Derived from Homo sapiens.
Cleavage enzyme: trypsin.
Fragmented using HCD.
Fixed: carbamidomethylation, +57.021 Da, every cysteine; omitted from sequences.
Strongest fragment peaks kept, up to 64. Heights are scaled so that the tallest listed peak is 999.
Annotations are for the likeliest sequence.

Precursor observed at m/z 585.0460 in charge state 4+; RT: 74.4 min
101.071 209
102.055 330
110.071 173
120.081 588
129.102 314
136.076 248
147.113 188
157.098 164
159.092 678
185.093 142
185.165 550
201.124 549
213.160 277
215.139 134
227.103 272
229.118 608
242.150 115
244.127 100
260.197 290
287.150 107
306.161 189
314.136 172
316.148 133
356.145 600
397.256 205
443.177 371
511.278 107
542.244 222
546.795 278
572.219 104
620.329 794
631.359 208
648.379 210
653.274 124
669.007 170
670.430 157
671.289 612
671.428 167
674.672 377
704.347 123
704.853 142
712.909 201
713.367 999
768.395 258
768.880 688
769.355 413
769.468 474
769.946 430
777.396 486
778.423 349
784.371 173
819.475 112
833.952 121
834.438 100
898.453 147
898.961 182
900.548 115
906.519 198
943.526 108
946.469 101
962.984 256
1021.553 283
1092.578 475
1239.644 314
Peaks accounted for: 101.071 immonium Q, 102.055 immonium E, 110.071 immonium H, 120.081 immonium F, 129.102 y1-H2O, 147.113 y1, 157.098 internal SP-CO, 159.092 immonium W, 185.093 internal SP, 201.124 a2, 227.103 internal PE, 229.118 b2, 242.150 internal IQ, 244.127 internal DK, 260.197 y2, 314.136 internal ESP, 316.148 b3, 356.145 internal PEE, 397.256 y3, 443.177 internal ESPE, 511.278 y8++, 542.244 b5, 546.795 y9++, 620.329 y10++, 631.359 y5, 653.274 b6-H2O, 671.289 b6, 674.672 y16+++, 704.853 y11-NH3++, 713.367 y11++, 768.395 y12-H2O++, 768.880 y12-NH3++, 777.396 y12++, 778.423 y6, 784.371 b7, 833.952 y13++, 898.453 y14++, 898.961 y14++ isotope, 906.519 y7, 962.984 y15++, 1021.553 y8, 1092.578 y9, 1239.644 y10
Rank 1: VESPEEIQWFADKFSFHLK
Conf.: 0.99
Calculated monoisotopic mass: 2336.1477 Da | Precursor error: +3.1 ppm | Source protein: Citramalyl-CoA lyase, mitochondrial (CLYBL, Q8N0X4) | Location: 138-156 | Taxon: Homo sapiens | Observed mass: 2336.155 Da | Order taken from the database: V1-E2, S15-F16